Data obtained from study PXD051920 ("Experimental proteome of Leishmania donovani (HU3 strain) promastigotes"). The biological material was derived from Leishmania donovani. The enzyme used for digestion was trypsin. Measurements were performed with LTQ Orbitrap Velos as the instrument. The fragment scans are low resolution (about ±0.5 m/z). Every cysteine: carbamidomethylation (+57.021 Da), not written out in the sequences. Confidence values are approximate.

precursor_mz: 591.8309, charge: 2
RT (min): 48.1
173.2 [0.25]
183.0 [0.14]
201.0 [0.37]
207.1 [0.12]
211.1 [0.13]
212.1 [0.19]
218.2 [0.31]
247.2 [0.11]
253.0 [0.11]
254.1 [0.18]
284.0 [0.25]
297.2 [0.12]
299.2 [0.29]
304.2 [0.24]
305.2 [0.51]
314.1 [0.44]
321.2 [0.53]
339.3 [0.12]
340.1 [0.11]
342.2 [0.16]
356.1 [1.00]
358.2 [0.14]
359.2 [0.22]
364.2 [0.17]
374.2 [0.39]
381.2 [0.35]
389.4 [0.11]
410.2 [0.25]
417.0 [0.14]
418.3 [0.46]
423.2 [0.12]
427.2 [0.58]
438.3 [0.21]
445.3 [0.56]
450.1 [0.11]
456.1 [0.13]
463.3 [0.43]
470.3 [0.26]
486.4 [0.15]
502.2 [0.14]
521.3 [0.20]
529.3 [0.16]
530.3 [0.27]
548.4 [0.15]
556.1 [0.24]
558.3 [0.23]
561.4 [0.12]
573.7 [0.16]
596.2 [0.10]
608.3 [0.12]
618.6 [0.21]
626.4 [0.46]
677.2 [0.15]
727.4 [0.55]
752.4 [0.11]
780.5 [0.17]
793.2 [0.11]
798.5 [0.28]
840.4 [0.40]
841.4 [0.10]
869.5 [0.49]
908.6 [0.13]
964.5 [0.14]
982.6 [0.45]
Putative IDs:
1. TVLAATGVADHK	very strong
Mods: none | Intensity explained: 27% | Cleavages seen: 6 of 11 | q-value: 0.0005 | Protein: Metallo-peptidase, Clan ME, Family M16 (CGC20_10095, A0A3Q8IMP0) | Protein positions: 201-212 | Organism: Leishmania donovani | Neutral mass: 1181.647 Da | Order taken from the database: T1-V2, G7-V8, A9-K12
Fragment ions:
  173.2 a2
  314.1 b3
  364.2 y7^2
  381.2 y3-H2O
  438.3 b5-H2O
  470.3 y4
  608.3 y6-H2O
  626.4 y6
  727.4 y7
  780.5 y8-H2O
  798.5 y8
  869.5 y9
  964.5 y10-H2O
  982.6 y10